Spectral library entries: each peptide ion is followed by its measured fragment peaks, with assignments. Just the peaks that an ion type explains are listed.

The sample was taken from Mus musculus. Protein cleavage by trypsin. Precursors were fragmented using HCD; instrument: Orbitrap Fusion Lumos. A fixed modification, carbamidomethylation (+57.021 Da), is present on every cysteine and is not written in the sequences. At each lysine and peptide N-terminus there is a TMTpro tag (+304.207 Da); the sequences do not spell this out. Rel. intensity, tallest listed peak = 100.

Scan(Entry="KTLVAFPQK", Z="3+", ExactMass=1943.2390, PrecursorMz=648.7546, peak_list={
    120.081: (32, "imm F"),
    305.215: (37, "cleaved tag"),
    338.720: (16, "y3(2+)"),
    369.263: (6, "b1(2+)"),
    419.786: (11, "b2(2+)"),
    451.321: (66, "y1"),
    476.329: (29, "b3(2+)"),
    525.863: (36, "b4(2+)"),
    561.382: (100, "b5(2+)"),
    579.380: (17, "y2"),
    634.916: (22, "b6(2+)"),
    676.433: (81, "y3"),
    823.503: (15, "y4"),
    1050.719: (9, "b4"),
    1121.757: (13, "b5"),
    1268.828: (9, "b6")
})
Probability: 99%

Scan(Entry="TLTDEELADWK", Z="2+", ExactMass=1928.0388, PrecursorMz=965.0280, peak_list={
    159.092: (7, "imm W"),
    305.215: (34, "cleaved tag"),
    378.267: (9, "a1"),
    406.263: (50, "b1"),
    451.321: (64, "y1"),
    491.353: (10, "a2"),
    501.338: (6, "b2-H2O"),
    519.348: (23, "b2"),
    620.395: (23, "b3"),
    637.401: (100, "y2"),
    734.410: (6, "y3-H2O"),
    735.422: (61, "b4"),
    752.429: (32, "y3"),
    762.402: (12, "y10(2+)"),
    823.466: (26, "y4"),
    864.465: (35, "b5"),
    936.547: (14, "y5"),
    956.026: (11, "precursor-H2O(2+)"),
    993.508: (65, "b6"),
    1065.595: (14, "y6"),
    1078.596: (8, "a7"),
    1106.595: (32, "b7"),
    1177.630: (24, "b8"),
    1194.632: (18, "y7"),
    1291.652: (6, "y8-H2O"),
    1292.657: (58, "b9"),
    1309.663: (5, "y8"),
    1410.708: (6, "y9")
})
Probability: 99%

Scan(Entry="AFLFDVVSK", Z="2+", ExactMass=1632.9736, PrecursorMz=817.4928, peak_list={
    120.081: (21, "imm F"),
    261.160: (10, "internal FL"),
    305.215: (52, "cleaved tag"),
    348.258: (16, "a1"),
    376.252: (68, "b1"),
    451.321: (69, "y1"),
    495.327: (9, "a2"),
    523.255: (13, "internal FLFD"),
    523.321: (65, "b2"),
    538.353: (54, "y2"),
    608.412: (11, "a3"),
    636.406: (50, "b3"),
    637.423: (31, "y3"),
    736.492: (40, "y4"),
    783.474: (18, "b4"),
    851.517: (23, "y5"),
    898.500: (100, "b5"),
    997.570: (49, "b6"),
    998.587: (31, "y6"),
    1096.641: (38, "b7"),
    1111.665: (11, "y7"),
    1258.741: (11, "y8")
})
Probability: 99%

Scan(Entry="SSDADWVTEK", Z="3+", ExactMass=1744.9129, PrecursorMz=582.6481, peak_list={
    102.055: (3, "imm E"),
    159.092: (69, "imm W"),
    203.103: (6, "internal TE-CO"),
    231.098: (3, "internal TE"),
    281.681: (3, "y2-H2O(2+)"),
    305.215: (14, "cleaved tag"),
    392.247: (5, "b1"),
    451.321: (51, "y1"),
    562.353: (5, "y2-H2O"),
    580.364: (24, "y2"),
    594.307: (18, "b3"),
    665.344: (10, "b4"),
    681.412: (48, "y3"),
    780.371: (100, "b5"),
    938.457: (6, "a6"),
    966.451: (15, "b6")
})
Probability: 99%

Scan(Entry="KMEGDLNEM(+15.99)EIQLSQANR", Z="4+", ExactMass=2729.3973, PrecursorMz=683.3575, peak_list={
    101.071: (4, "imm Q"),
    102.055: (10, "imm E"),
    175.119: (13, "y1"),
    216.098: (4, "internal SQ"),
    242.150: (6, "internal IQ"),
    244.093: (5, "internal NE"),
    259.075: (12, "internal EM(+15.99)-H2O"),
    272.136: (5, "y2-NH3"),
    277.086: (18, "internal EM(+15.99)"),
    289.162: (8, "y2"),
    360.200: (12, "y3"),
    369.262: (7, "b1(2+)"),
    399.715: (7, "y7-H2O(2+)"),
    434.783: (10, "b2(2+)"),
    471.231: (4, "y4-NH3"),
    488.258: (13, "y4"),
    499.304: (16, "b3(2+)"),
    527.815: (7, "b4(2+)"),
    558.260: (5, "y5-NH3"),
    575.291: (70, "y5"),
    585.329: (100, "b5(2+)"),
    641.871: (52, "b6(2+)"),
    671.350: (4, "y6-NH3"),
    688.375: (58, "y6"),
    698.893: (82, "b7(2+)"),
    754.411: (6, "b8-H2O(2+)"),
    754.904: (10, "b8-NH3(2+)"),
    763.414: (80, "b8(2+)"),
    798.423: (9, "y7-H2O"),
    799.408: (26, "y7-NH3"),
    816.434: (100, "y7"),
    828.420: (6, "b9-NH3(2+)"),
    836.932: (20, "b9(2+)"),
    892.446: (4, "b10-H2O(2+)"),
    892.940: (6, "b10-NH3(2+)"),
    901.453: (43, "b10(2+)"),
    929.518: (25, "y8"),
    957.998: (7, "b11(2+)"),
    1041.535: (4, "y9-NH3"),
    1058.560: (15, "y9"),
    1205.600: (6, "y10")
})
Probability: 99%

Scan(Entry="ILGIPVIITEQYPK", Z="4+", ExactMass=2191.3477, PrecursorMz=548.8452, peak_list={
    136.076: (100, "imm Y"),
    274.690: (5, "y2(2+)"),
    305.215: (3, "cleaved tag"),
    310.213: (2, "internal IPV"),
    418.299: (3, "b1"),
    451.320: (10, "y1"),
    531.382: (1, "b2"),
    588.405: (9, "b3"),
    673.493: (1, "a4"),
    701.489: (7, "b4"),
    897.609: (2, "b6")
})
Probability: 99%